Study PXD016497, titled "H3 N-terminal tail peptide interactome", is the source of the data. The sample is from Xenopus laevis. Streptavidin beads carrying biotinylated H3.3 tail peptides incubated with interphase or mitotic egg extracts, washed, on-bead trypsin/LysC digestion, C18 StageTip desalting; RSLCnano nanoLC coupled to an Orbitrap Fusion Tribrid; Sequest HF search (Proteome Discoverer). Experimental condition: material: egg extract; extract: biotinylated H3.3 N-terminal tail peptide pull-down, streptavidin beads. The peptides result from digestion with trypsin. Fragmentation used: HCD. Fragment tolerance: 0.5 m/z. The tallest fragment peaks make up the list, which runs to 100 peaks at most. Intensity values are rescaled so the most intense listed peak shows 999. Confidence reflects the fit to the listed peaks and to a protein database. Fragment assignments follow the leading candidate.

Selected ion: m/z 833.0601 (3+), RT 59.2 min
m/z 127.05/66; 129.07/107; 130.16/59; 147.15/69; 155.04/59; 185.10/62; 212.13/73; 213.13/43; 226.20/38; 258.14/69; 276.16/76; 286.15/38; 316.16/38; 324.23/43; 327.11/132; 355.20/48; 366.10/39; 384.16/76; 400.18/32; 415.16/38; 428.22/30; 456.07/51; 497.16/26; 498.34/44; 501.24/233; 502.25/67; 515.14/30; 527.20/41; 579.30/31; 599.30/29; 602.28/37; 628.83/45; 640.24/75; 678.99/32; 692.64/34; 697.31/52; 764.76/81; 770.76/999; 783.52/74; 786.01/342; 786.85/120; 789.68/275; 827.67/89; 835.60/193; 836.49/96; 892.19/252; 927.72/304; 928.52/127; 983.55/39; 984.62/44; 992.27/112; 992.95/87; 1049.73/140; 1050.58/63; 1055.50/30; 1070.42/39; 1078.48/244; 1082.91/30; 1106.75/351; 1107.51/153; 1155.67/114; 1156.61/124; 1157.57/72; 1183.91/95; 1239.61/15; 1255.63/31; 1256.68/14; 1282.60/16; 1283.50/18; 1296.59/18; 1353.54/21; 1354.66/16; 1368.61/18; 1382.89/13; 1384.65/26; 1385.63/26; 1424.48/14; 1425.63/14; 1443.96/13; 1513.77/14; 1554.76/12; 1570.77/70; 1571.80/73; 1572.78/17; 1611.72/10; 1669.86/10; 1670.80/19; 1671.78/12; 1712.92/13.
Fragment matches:
ion	m/z
y1 +K	147.15
y2 +E	276.16
y4 +PQ	501.24
y5 +T	602.28
y9	1156.61
y10 +V	1255.63
y11 +E	1384.65
y12 +E	1513.77
y13 +G	1570.77
y13^2	786.01
y14 +V	1669.86
y14^2	835.60
y15^2 +L	892.19
y16^2 +A	927.72
y17^2 +E	992.27
y18^2 +D	1049.73
y19^2 +G	1078.48
y20^2 +G	1106.75
y21^3 +P	770.76
y22^2 +G	1183.91
b3 +MGP	286.15
b5 +GG	400.18
b6 +D	515.14
b11	984.62
y1-18	129.07
b6-18	497.16
b8-18	697.31
y21-18^3 or y21-17^3	764.76
y22^3 or b16-17^2	789.68
y4 iso1	502.25
y9 iso1	1157.57
y10 iso1	1256.68
y11 iso1	1385.63
y13 iso1	1571.80
Match: MGPGGDEALVGEEVPRDWTPQEK, probability 99%
Mods: none
Chemical formula: C107H165N29O38S
Precursor mass error: -0.3 ppm
Bonds covered: 18 of 22
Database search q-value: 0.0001